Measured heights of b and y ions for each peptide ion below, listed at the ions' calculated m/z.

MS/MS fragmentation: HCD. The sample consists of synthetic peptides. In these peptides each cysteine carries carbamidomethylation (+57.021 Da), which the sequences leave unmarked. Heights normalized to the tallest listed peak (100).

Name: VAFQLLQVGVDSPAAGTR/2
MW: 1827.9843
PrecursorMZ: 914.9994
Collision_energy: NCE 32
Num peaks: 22
171.113 4 b2
175.119 4 y1
276.167 1 y2
318.181 5 b3
333.188 6 y3
404.225 4 y4
446.240 11 b4
559.324 16 b5
572.315 14 y6
659.347 63 y7
672.408 9 b6
774.374 19 y8
800.466 5 b7
873.442 11 y9
899.535 3 b8
930.464 100 y10
956.556 2 b9
1029.532 50 y11
1157.591 43 y12
1270.675 39 y13
1383.759 19 y14
1511.818 2 y15

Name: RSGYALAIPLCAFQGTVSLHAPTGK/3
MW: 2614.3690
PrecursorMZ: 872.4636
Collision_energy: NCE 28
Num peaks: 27
147.113 6 y1
360.195 11 b7²⁺
402.235 32 y4
465.264 9 b9²⁺
473.272 14 y5
534.296 9 y11²⁺
598.325 8 y12²⁺
601.821 4 b11²⁺
610.331 11 y6
637.340 9 b12²⁺
648.346 9 b6
671.859 8 y13²⁺
719.383 22 b7
787.393 8 y15²⁺
803.414 9 b15²⁺
810.447 16 y8
832.468 100 b8
892.462 26 y17²⁺
909.515 8 y9
1042.604 13 b10
1067.584 48 y11
1072.059 6 b20²⁺
1107.578 17 b21²⁺
1195.643 14 y12
1273.672 11 b12
1342.711 9 y13
1413.749 7 y14

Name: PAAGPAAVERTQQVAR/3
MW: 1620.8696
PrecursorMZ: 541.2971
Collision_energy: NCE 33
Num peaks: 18
169.097 37 b2
175.119 15 y1
240.134 16 b3
246.156 2 y2
297.156 9 b4
429.749 4 y7²⁺
465.246 2 b6
494.270 3 y8²⁺
536.283 6 b7
543.804 2 y9²⁺
575.304 2 b12²⁺
579.323 7 y10²⁺
614.841 4 y11²⁺
663.368 30 y12²⁺
691.879 46 y13²⁺
702.389 7 y6
727.397 100 y14²⁺
762.916 68 y15²⁺

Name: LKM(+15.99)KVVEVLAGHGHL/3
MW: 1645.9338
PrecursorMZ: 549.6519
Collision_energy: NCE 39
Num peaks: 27
132.102 15 y1
195.114 8 b3²⁺
232.124 10 y4²⁺
242.186 23 b2
260.635 11 y5²⁺
269.161 77 y2
296.154 16 y6²⁺
308.696 6 b5²⁺
326.182 66 y3
352.696 9 y7²⁺
389.222 6 b3
422.752 11 b7²⁺
463.241 28 y4
472.286 6 b8²⁺
517.317 11 b4
520.263 59 y5
591.300 100 y6
616.385 14 b5
703.385 4 y13²⁺
704.384 52 y7
715.453 9 b6
803.452 14 y8
844.496 17 b7
932.495 10 y9
943.565 8 b8
1031.563 12 y10
1130.632 4 y11

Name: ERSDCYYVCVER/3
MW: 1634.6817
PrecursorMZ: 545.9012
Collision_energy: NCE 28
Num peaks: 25
175.119 7 y1
202.119 1 y3²⁺
282.134 10 y4²⁺
286.151 1 b2
304.162 7 y2
324.624 3 b5²⁺
331.668 10 y5²⁺
373.183 1 b3
403.230 18 y3
406.156 7 b6²⁺
413.200 5 y6²⁺
487.687 7 b7²⁺
488.210 9 b4
494.731 1 y7²⁺
537.221 1 b8²⁺
563.261 100 y4
617.237 1 b9²⁺
648.241 34 b5
662.329 75 y5
811.304 55 b6
825.392 26 y6
974.367 28 b7
988.456 2 y7
1073.436 5 b8
1233.466 1 b9

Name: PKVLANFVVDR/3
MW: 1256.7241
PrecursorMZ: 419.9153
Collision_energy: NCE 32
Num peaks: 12
175.119 48 y1
226.155 8 b2
290.146 12 y2
325.223 5 b3
389.214 100 y3
438.307 5 b4
488.283 56 y4
509.345 7 b5
623.388 8 b6
635.351 20 y5
749.394 4 y6
770.456 6 b7